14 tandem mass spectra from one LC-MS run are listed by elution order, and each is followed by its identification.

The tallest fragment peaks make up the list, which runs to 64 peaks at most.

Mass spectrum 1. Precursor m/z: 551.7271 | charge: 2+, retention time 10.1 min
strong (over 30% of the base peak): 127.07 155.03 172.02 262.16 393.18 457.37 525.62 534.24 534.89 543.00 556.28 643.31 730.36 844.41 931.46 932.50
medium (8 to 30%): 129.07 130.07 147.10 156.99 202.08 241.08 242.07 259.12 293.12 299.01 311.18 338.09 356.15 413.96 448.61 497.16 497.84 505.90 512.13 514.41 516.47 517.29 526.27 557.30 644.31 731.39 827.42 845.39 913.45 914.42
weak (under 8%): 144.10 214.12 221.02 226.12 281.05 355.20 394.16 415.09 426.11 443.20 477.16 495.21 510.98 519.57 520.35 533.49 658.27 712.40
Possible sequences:
1) GNSNSSYMDK	almost certain
PTMs: none
Bond coverage: 8 of 9
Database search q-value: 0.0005
From protein: Ig-like, group 2 (Ccel_3406, B8I1Q9)
Precursor neutral mass: 1101.440 Da
Annotated peaks:
y(8) 931.46
y(6) 730.36
b(2) 172.02
y(2) 262.16
y(5) 643.31
y(7) 844.41
y(3) 393.18
y(8) isotope 932.50
prec-H2O²⁺ 543.00
y(4) 556.28
b(2)-NH3 155.03
y(6) isotope 731.39
y(1) 147.10
y(7) isotope 845.39
y(8)-NH3 914.42
b(3) 259.12
y(9)-H2O²⁺ 514.41
y(1)-H2O 129.07
y(5) isotope 644.31
b(4)-NH3 356.15
b(3)-NH3 242.07
y(4) isotope 557.30
y(8)-H2O 913.45
b(3)-H2O 241.08
y(6)-H2O 712.40
b(5)-NH3 443.20
a(2) 144.10
y(3) isotope 394.16
b(4)-H2O 355.20

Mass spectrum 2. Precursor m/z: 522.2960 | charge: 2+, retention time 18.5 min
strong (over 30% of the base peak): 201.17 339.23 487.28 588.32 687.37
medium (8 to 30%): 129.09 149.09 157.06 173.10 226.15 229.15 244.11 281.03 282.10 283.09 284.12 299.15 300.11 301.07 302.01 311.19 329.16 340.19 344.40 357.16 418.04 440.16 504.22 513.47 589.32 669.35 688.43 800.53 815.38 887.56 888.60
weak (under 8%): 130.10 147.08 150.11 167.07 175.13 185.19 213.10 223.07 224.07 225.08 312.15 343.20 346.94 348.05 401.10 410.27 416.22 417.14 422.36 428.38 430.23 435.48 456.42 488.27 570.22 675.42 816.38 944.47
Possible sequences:
1) GVSIVTGTPGR	almost certain
PTMs: none
Bond coverage: 8 of 10
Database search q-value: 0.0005
From protein: DEAD/DEAH box helicase domain protein (Ccel_0304, B8I5B1)
Precursor neutral mass: 1042.577 Da
Annotated peaks:
y(6) 588.32
y(7) 687.37
y(5) 487.28
b(4)-H2O 339.23
a(2) 129.09
y(7) isotope 688.43
y(3) 329.16
b(3) 244.11
y(9) 887.56
y(6) isotope 589.32
b(3)-H2O 226.15
prec-H2O²⁺ 513.47
b(4) 357.16
b(2) 157.06
y(3)-H2O 311.19
y(7)²⁺ 344.40
y(8) 800.53
y(7)-H2O 669.35
y(9) isotope 888.60
y(4) 430.23
y(5) isotope 488.27
y(6)-H2O 570.22
y(1) 175.13
b(5) 456.42

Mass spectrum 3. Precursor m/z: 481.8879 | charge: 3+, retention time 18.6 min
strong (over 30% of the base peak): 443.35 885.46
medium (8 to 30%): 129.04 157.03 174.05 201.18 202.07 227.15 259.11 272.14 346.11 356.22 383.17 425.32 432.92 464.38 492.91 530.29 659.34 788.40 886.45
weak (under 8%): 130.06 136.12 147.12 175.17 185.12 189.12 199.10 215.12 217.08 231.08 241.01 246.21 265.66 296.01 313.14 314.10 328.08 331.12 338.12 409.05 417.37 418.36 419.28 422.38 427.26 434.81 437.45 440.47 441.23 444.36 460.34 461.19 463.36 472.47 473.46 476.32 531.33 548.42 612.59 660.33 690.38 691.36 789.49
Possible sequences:
1) NSEEVPEEFHAR	almost certain
PTMs: none
Bond coverage: 8 of 11
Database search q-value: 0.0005
From protein: tRNA pseudouridine synthase A (truA, B8I814)
Precursor neutral mass: 1442.642 Da
Annotated peaks:
y(7)²⁺ 443.35
y(7) 885.46
y(7) isotope 886.45
y(5) 659.34
y(8)²⁺ 492.91
y(6) 788.40
a(2) 174.05
y(4) 530.29
y(3) 383.17
y(2) 246.21
y(4)²⁺ 265.66
y(5) isotope 660.33
b(3) 331.12
y(6) isotope 789.49
b(3)-NH3 314.10
b(3)-H2O 313.14

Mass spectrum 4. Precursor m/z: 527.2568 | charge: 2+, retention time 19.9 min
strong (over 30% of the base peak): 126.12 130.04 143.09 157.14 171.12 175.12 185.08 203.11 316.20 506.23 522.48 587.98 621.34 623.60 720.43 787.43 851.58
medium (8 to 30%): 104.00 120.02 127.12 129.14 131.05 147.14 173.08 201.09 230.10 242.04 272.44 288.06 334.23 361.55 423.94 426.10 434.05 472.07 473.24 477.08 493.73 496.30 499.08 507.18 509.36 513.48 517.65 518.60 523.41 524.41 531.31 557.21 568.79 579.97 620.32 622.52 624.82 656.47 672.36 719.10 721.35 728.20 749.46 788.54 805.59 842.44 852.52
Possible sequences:
1) TTMVDAM(+15.99)LR	almost certain
PTMs: oxidation on M7
Bond coverage: 4 of 8
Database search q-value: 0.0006
From protein: Large ribosomal subunit assembly factor BipA (bipA, B8I1Z9)
Precursor neutral mass: 1052.499 Da
Annotated peaks:
b(2) 203.11
y(7) 851.58
y(1) or a(2) 175.12
y(5) 621.34
y(6) 720.43
b(2)-H2O 185.08
y(1)-H2O 157.14
y(4) 506.23
b(3)-H2O 316.20
y(5) isotope 622.52
imm M 104.00
y(6) isotope 721.35
y(7) isotope 852.52
y(4) isotope 507.18
b(3) 334.23

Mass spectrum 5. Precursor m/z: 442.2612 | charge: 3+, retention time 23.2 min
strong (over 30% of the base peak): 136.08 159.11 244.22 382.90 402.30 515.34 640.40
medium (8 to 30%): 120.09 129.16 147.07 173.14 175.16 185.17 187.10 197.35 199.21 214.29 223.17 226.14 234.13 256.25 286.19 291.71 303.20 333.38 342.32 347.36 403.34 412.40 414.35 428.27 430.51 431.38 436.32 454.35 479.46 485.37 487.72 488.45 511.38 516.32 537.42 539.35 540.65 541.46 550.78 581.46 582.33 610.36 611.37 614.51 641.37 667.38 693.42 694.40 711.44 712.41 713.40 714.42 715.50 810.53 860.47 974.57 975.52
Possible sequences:
1) ERGPVATVLVQR	almost certain
PTMs: none
Bond coverage: 8 of 11
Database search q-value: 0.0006
From protein: Translation initiation factor IF-2 (infB, B8I6E7)
Precursor neutral mass: 1323.762 Da
Annotated peaks:
y(4) 515.34
y(3) 402.30
y(5) 614.51
b(7)-H2O 693.42
y(4) isotope 516.32
b(6) 610.36
b(7) 711.44
b(5) 539.35
y(2) 303.20
y(1) 175.16
a(5) or y(10)-H2O²⁺ 511.38
y(6) 715.50
b(7)-H2O²⁺ 347.36
b(8) 810.53
prec-H2O³⁺ 436.32
b(2) 286.19
y(3) isotope 403.34
b(7) isotope 712.41
b(7)-H2O isotope 694.40
b(6) isotope 611.37

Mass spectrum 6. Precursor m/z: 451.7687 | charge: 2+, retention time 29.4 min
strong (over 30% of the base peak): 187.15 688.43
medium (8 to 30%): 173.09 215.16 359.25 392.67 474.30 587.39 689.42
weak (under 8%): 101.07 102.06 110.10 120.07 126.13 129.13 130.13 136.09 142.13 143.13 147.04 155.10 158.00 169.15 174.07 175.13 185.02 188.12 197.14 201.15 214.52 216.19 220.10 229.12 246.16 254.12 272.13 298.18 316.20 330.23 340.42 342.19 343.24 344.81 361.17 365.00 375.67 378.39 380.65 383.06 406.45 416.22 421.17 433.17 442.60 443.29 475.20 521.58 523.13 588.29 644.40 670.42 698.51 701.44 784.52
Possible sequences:
1) TITLDLAR	almost certain
PTMs: none
Bond coverage: 6 of 7
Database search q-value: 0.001
From protein: YbbR family protein (Ccel_1202, B8I0I4)
Precursor neutral mass: 901.523 Da
Annotated peaks:
a(2) 187.15
y(6) 688.43
y(6) isotope 689.42
b(2) 215.16
y(4) 474.30
y(3) 359.25
y(5) 587.39
y(1) 175.13
y(7)-NH3 784.52
y(5) isotope 588.29
b(3)-H2O 298.18
y(4) isotope 475.20
y(3)-NH3 342.19
y(6)-H2O 670.42
b(3) 316.20
b(2)-H2O 197.14
y(2) 246.16

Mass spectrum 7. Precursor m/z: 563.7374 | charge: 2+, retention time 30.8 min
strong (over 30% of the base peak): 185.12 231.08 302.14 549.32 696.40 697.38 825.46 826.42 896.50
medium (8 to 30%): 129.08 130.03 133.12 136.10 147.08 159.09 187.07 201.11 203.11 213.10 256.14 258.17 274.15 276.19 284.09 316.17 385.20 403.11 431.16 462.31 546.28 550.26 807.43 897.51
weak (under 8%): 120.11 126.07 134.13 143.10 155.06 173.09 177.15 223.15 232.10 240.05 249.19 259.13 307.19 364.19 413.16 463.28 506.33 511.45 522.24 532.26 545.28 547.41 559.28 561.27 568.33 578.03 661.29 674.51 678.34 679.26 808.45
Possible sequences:
1) DDAEFSWEK	almost certain
PTMs: none
Bond coverage: 8 of 8
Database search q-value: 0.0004
From protein: S-adenosylmethionine synthase (metK, B8I4C1)
Precursor neutral mass: 1125.460 Da
Annotated peaks:
y(5) 696.40
b(2) 231.08
y(6) 825.46
y(7) 896.50
y(4) 549.32
b(3) 302.14
y(5) isotope 697.38
y(6) isotope 826.42
a(2) 203.11
y(7) isotope 897.51
imm W 159.09
y(3) 462.31
a(3) 274.15
y(6)-H2O 807.43
y(1) 147.08
y(4) isotope 550.26
y(2) 276.19
y(2)-H2O 258.17
b(4) 431.16
y(1)-H2O 129.08
b(3)-H2O 284.09
b(2)-H2O 213.10
y(4)-NH3 532.26
b(4)-H2O 413.16
imm F 120.11
y(3) isotope 463.28
y(5)-H2O 678.34
y(8)²⁺ 506.33

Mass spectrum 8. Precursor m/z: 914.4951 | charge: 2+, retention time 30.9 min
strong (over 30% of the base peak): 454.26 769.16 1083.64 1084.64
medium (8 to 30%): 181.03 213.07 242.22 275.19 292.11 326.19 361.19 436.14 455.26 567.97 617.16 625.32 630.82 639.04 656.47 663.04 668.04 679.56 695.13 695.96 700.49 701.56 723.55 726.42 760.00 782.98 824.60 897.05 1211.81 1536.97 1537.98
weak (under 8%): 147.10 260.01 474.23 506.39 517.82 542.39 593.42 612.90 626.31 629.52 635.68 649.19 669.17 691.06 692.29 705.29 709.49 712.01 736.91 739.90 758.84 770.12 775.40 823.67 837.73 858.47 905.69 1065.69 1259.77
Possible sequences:
1) YQPDLKPQGTPEITIK	almost certain
PTMs: none
Bond coverage: 9 of 15
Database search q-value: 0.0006
From protein: DUF4340 domain-containing protein (Ccel_0298, B8I5A5)
Precursor neutral mass: 1826.976 Da
Annotated peaks:
y(10) 1083.64
y(14)²⁺ 769.16
y(10) isotope 1084.64
b(2) 292.11
y(14) 1536.97
y(12)²⁺ 663.04
b(7)-H2O 824.60
y(3) or a(3) 361.19
y(6) 700.49
y(14)-H2O²⁺ 760.00
b(5) 617.16
y(11) 1211.81
y(14) isotope 1537.98
y(2)-H2O 242.22
b(2)-NH3 275.19
y(10)-H2O 1065.69
y(10)²⁺ 542.39
y(4) 474.23
y(8) 858.47
y(2) 260.01
prec-H2O²⁺ 905.69
y(1) 147.10

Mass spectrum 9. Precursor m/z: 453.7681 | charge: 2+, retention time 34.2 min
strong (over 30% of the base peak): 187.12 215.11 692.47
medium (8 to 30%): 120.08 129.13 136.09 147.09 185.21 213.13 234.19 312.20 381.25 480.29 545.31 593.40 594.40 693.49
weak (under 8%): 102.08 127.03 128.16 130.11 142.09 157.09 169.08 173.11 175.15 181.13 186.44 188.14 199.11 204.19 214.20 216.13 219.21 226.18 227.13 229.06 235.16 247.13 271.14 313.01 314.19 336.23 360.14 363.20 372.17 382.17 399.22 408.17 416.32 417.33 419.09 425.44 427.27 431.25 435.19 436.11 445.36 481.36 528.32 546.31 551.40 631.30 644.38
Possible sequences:
1) DVVLVFSK	almost certain
PTMs: none
Bond coverage: 6 of 7
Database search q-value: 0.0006
From protein: adenosylhomocysteine nucleosidase (Ccel_1358, B8I1B4)
Precursor neutral mass: 905.522 Da
Annotated peaks:
a(2) 187.12
y(6) 692.47
b(2) 215.11
y(3) 381.25
y(5) 593.40
y(4) 480.29
y(1)-H2O 129.13
y(2) 234.19
y(6) isotope 693.49
imm F 120.08
y(5) isotope 594.40
y(1) 147.09
b(3) 314.19
y(3) isotope 382.17
y(4) isotope 481.36
b(4) 427.27
y(3)-H2O 363.20

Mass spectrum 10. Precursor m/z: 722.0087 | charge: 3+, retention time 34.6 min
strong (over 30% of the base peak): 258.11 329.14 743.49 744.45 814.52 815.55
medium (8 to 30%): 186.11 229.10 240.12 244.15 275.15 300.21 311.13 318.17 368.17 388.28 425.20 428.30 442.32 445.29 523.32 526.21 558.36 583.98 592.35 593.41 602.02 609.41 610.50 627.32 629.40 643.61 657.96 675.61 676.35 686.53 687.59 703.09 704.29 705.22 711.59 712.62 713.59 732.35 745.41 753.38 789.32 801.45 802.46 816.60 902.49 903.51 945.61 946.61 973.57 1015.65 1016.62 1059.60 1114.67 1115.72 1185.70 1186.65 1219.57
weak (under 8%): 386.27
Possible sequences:
1) EQAGGTTSGMANNMAGGALGLGAK	almost certain
PTMs: none
Bond coverage: 15 of 23
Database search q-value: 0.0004
From protein: Sporulation protein YtfJ (Ccel_2872, B8I866)
Precursor neutral mass: 2163.004 Da
Annotated peaks:
y(10) 814.52
y(9) 743.49
y(10) isotope 815.55
y(9) isotope 744.45
b(2) 258.11
b(3) 329.14
y(11) or b(21)²⁺ 945.61
y(5) 445.29
b(3)-H2O 311.13
b(2)-H2O 240.12
b(13)²⁺ 610.50
y(5)-NH3 428.30
y(3) 275.15
y(8) 686.53
y(12) 1059.60
y(6) 558.36
b(13) 1219.57
y(7) 629.40
b(6)-H2O 526.21
b(9) 789.32
b(7)-H2O 627.32
b(4)-H2O 368.17
b(5)-H2O 425.20
y(4) 388.28
b(8) 732.35
b(15)²⁺ 711.59
b(4) 386.27

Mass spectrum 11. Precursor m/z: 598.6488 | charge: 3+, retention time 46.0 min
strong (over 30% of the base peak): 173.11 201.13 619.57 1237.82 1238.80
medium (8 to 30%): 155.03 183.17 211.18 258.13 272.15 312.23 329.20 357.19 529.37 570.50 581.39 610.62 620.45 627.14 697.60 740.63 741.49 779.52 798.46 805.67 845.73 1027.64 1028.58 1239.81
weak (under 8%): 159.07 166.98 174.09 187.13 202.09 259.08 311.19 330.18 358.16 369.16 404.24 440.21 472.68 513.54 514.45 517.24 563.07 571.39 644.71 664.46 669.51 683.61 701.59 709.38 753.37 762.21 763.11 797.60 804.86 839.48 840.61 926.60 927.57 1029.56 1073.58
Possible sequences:
1) AEAEGVPITFDFIKEK	almost certain
PTMs: none
Bond coverage: 10 of 15
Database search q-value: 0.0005
From protein: AAA ATPase central domain protein (Ccel_0024, B8I3T5)
Precursor neutral mass: 1792.925 Da
Annotated peaks:
y(10)²⁺ 619.57
b(2) 201.13
a(2) 173.11
y(10) 1237.82
y(10) isotope 1238.80
y(2)-H2O 258.13
y(8) 1027.64
b(2)-H2O 183.17
y(12)²⁺ 697.60
a(6) 529.37
b(3) 272.15
y(6) 779.52
y(10)-H2O²⁺ 610.62
y(7) 926.60
y(8)²⁺ 514.45
y(13)²⁺ 762.21
y(3) 404.24
y(7) isotope 927.57
y(5) 664.46
y(14)²⁺ 797.60
y(4) 517.24
b(5)-H2O 440.21

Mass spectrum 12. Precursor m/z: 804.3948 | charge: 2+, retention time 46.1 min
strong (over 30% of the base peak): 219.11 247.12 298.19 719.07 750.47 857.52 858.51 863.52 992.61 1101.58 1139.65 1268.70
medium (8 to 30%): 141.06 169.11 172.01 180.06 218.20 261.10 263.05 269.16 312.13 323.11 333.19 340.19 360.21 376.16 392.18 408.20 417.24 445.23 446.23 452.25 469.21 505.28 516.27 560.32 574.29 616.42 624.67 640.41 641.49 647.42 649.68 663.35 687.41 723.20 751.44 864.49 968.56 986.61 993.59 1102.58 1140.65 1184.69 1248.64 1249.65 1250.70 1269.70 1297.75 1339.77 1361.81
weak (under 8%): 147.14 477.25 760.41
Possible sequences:
1) GNPAEFEISFVNAGR	almost certain
PTMs: none
Bond coverage: 10 of 14
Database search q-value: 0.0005
From protein: Na-Ca exchanger/integrin-beta4 (Ccel_2489, B8I652)
Precursor neutral mass: 1606.775 Da
Annotated peaks:
y(10) 1139.65
y(7) 750.47
y(8) 863.52
y(9) 992.61
y(11) 1268.70
y(13)²⁺ 719.07
y(10) isotope 1140.65
y(11) isotope 1269.70
y(6) 663.35
y(4) 417.24
y(8) isotope 864.49
y(7) isotope 751.44
b(5)-NH3 452.25
y(9) isotope 993.59
y(5) 516.27
y(12) 1339.77
b(3) 269.16
b(6) 616.42
b(4) 340.19
b(2) 172.01
b(4)-NH3 323.11
b(5) 469.21

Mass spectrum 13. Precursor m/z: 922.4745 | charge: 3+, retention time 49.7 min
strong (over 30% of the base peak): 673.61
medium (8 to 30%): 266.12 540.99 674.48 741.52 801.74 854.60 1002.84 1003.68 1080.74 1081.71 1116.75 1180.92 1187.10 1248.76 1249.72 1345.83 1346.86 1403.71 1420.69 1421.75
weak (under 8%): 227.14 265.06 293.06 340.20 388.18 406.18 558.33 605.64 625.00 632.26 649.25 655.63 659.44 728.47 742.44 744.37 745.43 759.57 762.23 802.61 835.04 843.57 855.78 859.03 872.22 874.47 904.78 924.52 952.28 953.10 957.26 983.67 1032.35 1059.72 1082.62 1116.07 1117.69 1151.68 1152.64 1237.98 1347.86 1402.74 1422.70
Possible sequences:
1) EYLENITWDKQPPAPELPQEVIR	almost certain
PTMs: none
Bond coverage: 15 of 22
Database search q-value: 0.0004
From protein: Phosphoribosylaminoimidazole-succinocarboxamide synthase (purC, B8I5V3)
Precursor neutral mass: 2764.402 Da
Annotated peaks:
y(12)²⁺ 673.61
y(9) 1080.74
y(9)²⁺ 540.99
y(6) 741.52
y(17)²⁺ 1002.84
y(9) isotope 1081.71
y(12) 1345.83
y(11) 1248.76
y(12) isotope 1346.86
y(20)²⁺ 1180.92
b(11) isotope 1421.75
b(11) 1420.69
y(11) isotope 1249.72
y(7) 854.60
b(11)-NH3 1403.71
y(14)²⁺ 801.74
y(10) 1151.68
b(2) 293.06
y(15)²⁺ 859.03
y(6) isotope 742.44
b(11)-H2O 1402.74
b(6)-NH3 745.43
b(3)-H2O 388.18
b(12)²⁺ 759.57
b(14)²⁺ 843.57
b(6)-H2O 744.37
y(16)²⁺ 952.28
y(11)²⁺ 625.00
y(19)²⁺ 1116.07
y(13)-H2O²⁺ 728.47
b(5)-NH3 632.26
y(8) 983.67
b(5) 649.25
y(7) isotope 855.78
b(3) 406.18
y(10) isotope 1152.64

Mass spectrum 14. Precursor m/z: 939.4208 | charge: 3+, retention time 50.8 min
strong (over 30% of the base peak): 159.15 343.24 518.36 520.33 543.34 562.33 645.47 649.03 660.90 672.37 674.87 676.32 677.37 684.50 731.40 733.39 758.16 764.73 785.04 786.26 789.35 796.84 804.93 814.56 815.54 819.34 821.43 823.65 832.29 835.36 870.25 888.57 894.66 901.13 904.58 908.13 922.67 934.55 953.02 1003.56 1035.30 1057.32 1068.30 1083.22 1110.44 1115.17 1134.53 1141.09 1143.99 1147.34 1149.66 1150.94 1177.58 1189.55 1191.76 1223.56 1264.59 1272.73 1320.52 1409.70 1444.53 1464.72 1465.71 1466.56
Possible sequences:
1) LGM(+15.99)VTPGLFAWYGSGEDDDINNGSER	almost certain
PTMs: oxidation on M3
Bond coverage: 12 of 25
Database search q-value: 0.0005
From protein: Outer membrane porin (DVU_0797, Q72DY2)
Precursor neutral mass: 2815.241 Da
Annotated peaks:
imm W 159.15
y(14) 1464.72
y(10) 1134.53
y(5) 562.33
y(6) 676.32
y(7) 789.35
y(15)²⁺ 814.56
y(14) isotope 1465.71
b(10) 1003.56
b(5) 518.36
y(12) 1320.52
y(8) 904.58
b(7) 672.37
b(13) 1409.70

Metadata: Recorded for this sample: organism: Ruminiclostridium cellulolyticum + Desulfovibrio vulgaris + Methanospirillum hungatei + Methanosaeta concilii; strain: H10 + Hildenborough + JF-1 + GP6; material: cells (quad-culture cell pellet); medium: modified VM medium with 10 g/L cellulose. Cleaved with trypsin. Fragmentation: HCD; instrument: LTQ Orbitrap Elite. Fragments were measured at unit resolution, so match them within 0.5 m/z.